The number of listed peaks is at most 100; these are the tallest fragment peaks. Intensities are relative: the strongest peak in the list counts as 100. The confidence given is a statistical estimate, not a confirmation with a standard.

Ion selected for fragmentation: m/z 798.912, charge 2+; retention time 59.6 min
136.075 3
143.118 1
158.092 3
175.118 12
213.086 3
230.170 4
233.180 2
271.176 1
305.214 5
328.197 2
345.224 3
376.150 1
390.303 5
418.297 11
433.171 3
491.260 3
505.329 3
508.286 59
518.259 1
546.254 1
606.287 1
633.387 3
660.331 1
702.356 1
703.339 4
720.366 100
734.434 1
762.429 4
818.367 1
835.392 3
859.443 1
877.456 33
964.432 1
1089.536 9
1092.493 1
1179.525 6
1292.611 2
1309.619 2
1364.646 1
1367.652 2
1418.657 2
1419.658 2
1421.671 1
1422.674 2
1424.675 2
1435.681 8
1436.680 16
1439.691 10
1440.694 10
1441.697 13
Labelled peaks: y1 = 175.118, y3 = 345.224, y4 = 508.286, y6 = 720.366, y7 = 835.392, y8 = 964.432, y9 = 1092.493, y10 = 1179.525, b1 = 418.297, b2 = 505.329, b3 = 633.387, b4 = 762.429, b5 = 877.456, b7 = 1089.536, b9 = 1309.619, y1-NH3 = 158.092, y2-NH3 = 271.176, y3-NH3 = 328.197, y4-NH3 = 491.260, y5-NH3 = 606.287, y6-H2O = 702.356, y6-NH3 = 703.339, y7-NH3 = 818.367, b5-H2O = 859.443, a1 = 390.303, a4 = 734.434, int(DP) = 213.086, int(PDY) = 376.150, int(PDYG) = 433.171, int(PDYGI) = 546.254, Y immonium = 136.075, cleaved tag = 305.214
Peptide call: [+304.2071]-LSQEDPDYGIR
How sure: confident, 99%
Modified residues: a TMTpro tag on the N-terminus
Formula: C63[13C]7H110N16[15N]2O24
Calculated monoisotopic mass: 1595.8116 Da
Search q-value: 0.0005
Taxon: Homo sapiens
Precursor neutral mass: 1595.809 Da
Stretches of unproven order: P6-D7

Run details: The analysed material came from Homo sapiens. Protease for the digest: trypsin. Which instrument and fragmentation? Orbitrap Exploris 480 and HCD.